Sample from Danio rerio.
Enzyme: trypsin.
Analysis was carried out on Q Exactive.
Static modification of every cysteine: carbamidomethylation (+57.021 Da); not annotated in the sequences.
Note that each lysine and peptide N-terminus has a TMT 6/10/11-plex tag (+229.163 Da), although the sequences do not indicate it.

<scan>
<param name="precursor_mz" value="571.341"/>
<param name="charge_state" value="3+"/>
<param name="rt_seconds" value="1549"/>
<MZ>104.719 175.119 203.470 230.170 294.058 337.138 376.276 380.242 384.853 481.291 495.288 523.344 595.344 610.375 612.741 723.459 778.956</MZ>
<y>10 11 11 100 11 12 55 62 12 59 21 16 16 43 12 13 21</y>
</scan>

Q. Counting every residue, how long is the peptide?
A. 9 residues in total.

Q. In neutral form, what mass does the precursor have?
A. It comes to 1711.001 Da, via (m/z − 1.00728) × 3.

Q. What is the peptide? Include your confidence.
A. KGDTEISFK [almost certain, 99%]

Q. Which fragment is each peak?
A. 230.170 [intact tag], 380.242 [b3^2], 376.276 [y1], 610.375 [y3], 495.288 [b5^2], 523.344 [y2], 595.344 [b7^2], 723.459 [y4]